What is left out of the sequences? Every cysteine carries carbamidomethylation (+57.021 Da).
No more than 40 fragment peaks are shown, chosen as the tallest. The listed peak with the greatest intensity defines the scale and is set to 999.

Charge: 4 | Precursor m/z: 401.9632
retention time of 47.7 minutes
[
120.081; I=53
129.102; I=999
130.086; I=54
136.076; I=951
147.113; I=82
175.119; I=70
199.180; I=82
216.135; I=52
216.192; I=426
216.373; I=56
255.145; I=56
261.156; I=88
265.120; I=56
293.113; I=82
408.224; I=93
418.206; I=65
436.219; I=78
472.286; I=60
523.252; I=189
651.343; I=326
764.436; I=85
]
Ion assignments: 147.113 y1, 261.156 y2, 408.224 y3, 523.252 y4, 651.343 y5, 764.436 y6, 436.219 b4, 129.102 y1-H2O, 130.086 y1-NH3, 255.145 b3-H2O, 418.206 b4-H2O, 216.135 int(SK), 265.120 int(YE-CO), 293.113 int(YE), 120.081 imm. F, 136.076 imm. Y
Shortlist:
1. GSKYEYLIKDFNK, probability 0.99
Modifications: none | Error: -0.6 ppm | Matched intensity: 83% | Bond coverage: 7 of 12 | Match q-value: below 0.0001 | Source protein: ABC transporter substrate-binding protein/permease (IGS65_004085, A0AAX1K5A2) | Taxon: Streptococcus mutans | Order not fixed by the main ion series: G1-Y4, E5-L7

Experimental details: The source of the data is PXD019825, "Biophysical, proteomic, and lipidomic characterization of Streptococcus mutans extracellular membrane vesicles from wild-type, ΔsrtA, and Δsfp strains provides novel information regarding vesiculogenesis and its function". The sample was obtained from Streptococcus mutans serotype C. The sample: material: cytoplasmic membrane; medium: Terleckyj defined medium; genotype: srtA deletion. Proteins were cut into peptides with trypsin. MS/MS acquired on Q Exactive HF.